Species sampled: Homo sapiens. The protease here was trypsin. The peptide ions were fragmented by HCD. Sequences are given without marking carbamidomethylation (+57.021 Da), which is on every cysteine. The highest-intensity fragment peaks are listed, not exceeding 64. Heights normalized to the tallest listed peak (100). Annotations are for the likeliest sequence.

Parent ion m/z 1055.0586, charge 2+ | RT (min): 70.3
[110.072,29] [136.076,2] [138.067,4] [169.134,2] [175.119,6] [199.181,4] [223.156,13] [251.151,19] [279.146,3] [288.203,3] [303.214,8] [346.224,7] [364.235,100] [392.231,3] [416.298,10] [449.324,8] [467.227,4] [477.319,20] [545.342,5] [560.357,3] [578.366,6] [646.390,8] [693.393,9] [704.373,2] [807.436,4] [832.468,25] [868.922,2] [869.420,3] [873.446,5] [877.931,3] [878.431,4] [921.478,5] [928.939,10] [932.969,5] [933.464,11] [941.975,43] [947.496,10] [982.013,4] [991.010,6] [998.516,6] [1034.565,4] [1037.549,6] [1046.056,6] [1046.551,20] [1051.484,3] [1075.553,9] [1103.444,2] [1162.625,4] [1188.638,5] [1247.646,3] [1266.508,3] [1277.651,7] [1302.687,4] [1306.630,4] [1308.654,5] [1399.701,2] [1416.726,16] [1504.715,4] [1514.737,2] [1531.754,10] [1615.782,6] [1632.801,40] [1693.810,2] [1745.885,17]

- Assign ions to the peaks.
  y2 = 303.214 | y3 = 416.298 | y4 = 545.342 | y5 = 646.390 | y6 = 832.468 | y7 = 947.496 | y8 = 1075.553 | y9 = 1188.638 | y10 = 1302.687 | y11 = 1416.726 | y12 = 1531.754 | y13 = 1632.801 | y14 = 1745.885 | y14++ = 873.446 | y15++ = 941.975 | y16++ = 998.516 | b3 = 364.235 | b4 = 477.319 | b5 = 578.366 | b6 = 693.393 | b7 = 807.436 | b8 = 921.478 | b9 = 1034.565 | b10 = 1162.625 | b11 = 1277.651 | b14 = 1693.810 | b16++ = 982.013 | y11-NH3 = 1399.701 | y12-NH3 = 1514.737 | y13-NH3 = 1615.782 | y15-H2O++ = 932.969 | y15-NH3++ = 933.464 | b3-H2O = 346.224 | b5-H2O = 560.357 | a2 = 199.181 | a4 = 449.324 | p-H2O++ = 1046.056 | p-NH3++ = 1046.551 | int. LH-CO = 223.156 | int. LH = 251.151 | int. HITD = 467.227 | H immonium = 110.072

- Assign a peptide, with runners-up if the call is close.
  LLHITDNNLQDWTEIRK, probability 99%

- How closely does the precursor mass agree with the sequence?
  Against the calculated m/z of 1055.0580, the error is +0.6 ppm.

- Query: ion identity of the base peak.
  m/z 364.235 is labelled b3, which refers to the first 3 residues (LLH), charge 1+.

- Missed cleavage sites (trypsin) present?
  The number of missed sites is 1: after R16.